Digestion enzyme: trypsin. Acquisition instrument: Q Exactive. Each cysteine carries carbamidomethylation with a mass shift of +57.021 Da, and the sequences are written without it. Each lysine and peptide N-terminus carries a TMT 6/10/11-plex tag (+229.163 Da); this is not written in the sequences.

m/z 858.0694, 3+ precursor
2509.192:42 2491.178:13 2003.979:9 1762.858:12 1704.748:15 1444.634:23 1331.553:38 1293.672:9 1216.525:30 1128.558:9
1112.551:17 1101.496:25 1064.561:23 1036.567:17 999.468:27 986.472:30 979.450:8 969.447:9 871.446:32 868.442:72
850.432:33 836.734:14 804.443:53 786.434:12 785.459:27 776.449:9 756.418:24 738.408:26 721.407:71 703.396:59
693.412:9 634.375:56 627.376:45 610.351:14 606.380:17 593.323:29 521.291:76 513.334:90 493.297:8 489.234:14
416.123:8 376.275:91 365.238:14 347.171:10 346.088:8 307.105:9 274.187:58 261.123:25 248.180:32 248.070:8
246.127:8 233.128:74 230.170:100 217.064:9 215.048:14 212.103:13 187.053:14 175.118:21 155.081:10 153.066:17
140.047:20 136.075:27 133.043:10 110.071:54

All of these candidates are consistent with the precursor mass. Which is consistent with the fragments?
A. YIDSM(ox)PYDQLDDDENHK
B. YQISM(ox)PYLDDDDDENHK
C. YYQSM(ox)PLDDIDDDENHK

B, peptide YQISM(ox)PYLDDDDDENHK. The b and y ion matches total 7 for A, 16 for B and 9 for C.

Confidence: high
Annotation: 110.07 imm(H); 136.08 imm(Y); 230.17 tag ion; 233.13 PY-CO internal; 261.12 PY internal; 346.09 DDD internal; 365.24 a1; 376.28 y1; 489.23 PYLD internal; 493.30 a2; 513.33 y2; 521.29 b2; 606.38 a3; 610.35 y3-NH3; 627.38 y3; 634.38 b3; 693.41 a4; 703.40 b4-H2O; 721.41 b4; 738.41 y4-H2O; 756.42 y4; 804.44 b5-CH4SO; 836.73 parent-CH4SO 3+; 850.43 b5-H2O; 868.44 b5; 871.45 y5; 969.45 y6-NH3; 986.47 y6; 1064.56 b7-CH4SO; 1101.50 y7; 1128.56 b7; 1216.53 y8; 1331.55 y9; 1444.63 y10; 1704.75 y12